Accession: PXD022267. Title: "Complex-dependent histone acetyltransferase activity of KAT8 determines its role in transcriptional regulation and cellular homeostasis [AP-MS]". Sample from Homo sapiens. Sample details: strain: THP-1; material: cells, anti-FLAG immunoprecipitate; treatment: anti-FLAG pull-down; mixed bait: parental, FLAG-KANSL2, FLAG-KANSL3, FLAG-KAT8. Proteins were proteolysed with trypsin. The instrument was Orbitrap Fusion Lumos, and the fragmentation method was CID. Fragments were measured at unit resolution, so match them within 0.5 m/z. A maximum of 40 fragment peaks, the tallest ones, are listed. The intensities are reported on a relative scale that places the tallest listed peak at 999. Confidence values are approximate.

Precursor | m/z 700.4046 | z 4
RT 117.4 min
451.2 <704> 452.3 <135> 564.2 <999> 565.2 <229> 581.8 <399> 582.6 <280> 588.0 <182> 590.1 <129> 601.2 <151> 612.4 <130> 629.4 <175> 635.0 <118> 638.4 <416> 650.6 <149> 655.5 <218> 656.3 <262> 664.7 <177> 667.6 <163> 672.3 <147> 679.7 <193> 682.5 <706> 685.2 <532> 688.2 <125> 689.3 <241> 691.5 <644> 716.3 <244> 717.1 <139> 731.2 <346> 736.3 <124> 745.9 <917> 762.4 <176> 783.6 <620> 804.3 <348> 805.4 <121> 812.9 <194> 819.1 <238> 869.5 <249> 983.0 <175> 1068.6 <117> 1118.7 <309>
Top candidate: [+304.2071]-AVTLDPNFLDAYINLGNVLK[+304.2071]
Estimated probability: 0.90
PTMs: a TMTpro tag on the N-terminus and a TMTpro tag on K20
Precursor mass error: +0.6 ppm
Intensity explained: 37%
Bonds covered: 11 of 19
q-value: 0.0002
From protein: UDP-N-acetylglucosamine--peptide N-acetylglucosaminyltransferase 110 kDa subunit (OGT, O15294)
Location: 217-236
Peaks accounted for: y1 451.2, y1 13C 452.3, y2 564.2, y2 13C 565.2, y8^2 588.0, b4 689.3, b11^2 731.2, y11^2 762.4, b5 804.3, b5 13C 805.4, b12^2 812.9, y12^2 819.1, b13^2 869.5, b15^2 983.0, b17^2 1068.6